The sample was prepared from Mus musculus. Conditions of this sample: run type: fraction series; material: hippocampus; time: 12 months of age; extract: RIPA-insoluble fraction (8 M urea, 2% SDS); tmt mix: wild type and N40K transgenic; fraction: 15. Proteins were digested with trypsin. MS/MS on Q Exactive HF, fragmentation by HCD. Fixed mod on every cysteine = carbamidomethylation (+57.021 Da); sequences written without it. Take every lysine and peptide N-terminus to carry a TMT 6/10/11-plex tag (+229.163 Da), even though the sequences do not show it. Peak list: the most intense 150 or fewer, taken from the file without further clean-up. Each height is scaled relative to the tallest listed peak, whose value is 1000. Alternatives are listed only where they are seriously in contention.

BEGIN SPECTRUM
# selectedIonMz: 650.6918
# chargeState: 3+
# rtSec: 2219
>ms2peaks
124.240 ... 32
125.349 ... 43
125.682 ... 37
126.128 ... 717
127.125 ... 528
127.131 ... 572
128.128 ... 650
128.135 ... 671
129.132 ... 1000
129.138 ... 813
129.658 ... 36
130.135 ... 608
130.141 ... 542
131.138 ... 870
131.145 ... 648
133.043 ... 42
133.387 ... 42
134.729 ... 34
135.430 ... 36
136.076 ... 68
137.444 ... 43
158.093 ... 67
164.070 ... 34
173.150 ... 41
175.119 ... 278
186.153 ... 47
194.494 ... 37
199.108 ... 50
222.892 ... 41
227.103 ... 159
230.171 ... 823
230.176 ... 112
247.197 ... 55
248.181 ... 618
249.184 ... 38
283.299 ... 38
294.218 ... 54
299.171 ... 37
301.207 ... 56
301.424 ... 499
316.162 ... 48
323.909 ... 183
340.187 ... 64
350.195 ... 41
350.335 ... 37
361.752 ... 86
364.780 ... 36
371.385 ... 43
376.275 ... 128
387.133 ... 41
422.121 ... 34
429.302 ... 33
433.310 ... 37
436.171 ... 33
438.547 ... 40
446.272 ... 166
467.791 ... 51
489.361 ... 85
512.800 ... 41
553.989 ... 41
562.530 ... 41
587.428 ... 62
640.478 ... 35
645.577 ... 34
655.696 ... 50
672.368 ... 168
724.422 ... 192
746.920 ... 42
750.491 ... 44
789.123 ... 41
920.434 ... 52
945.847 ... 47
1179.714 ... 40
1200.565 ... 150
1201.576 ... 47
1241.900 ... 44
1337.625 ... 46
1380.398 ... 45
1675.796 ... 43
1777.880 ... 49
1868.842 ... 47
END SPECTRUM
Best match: KYPSPSCPEIASR [near certain]
Molecular formula: C80[13C]8H142N20[15N]2O25S | Calculated mass: 1949.0446 Da | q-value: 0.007 | Organism: Mus musculus
Explained peaks: y1 = 175.119, y4 = 446.272, y6 = 672.368, y11 = 1200.565, b1 = 587.428, b1++ = 294.218, b2 = 750.491, b4++ = 467.791, y1-NH3 = 158.093, y3-NH3 = 316.162, imm(C(cam)) = 133.043, imm(Y) = 136.076, whole tag = 230.171, tag reporter = 126.128, tag reporter = 127.125, tag reporter = 127.131, tag reporter = 128.128, tag reporter = 128.135, tag reporter = 129.132, tag reporter = 129.138, tag reporter = 130.135, tag reporter = 130.141, tag reporter = 131.138, tag reporter = 131.145, y11 M+1 = 1201.576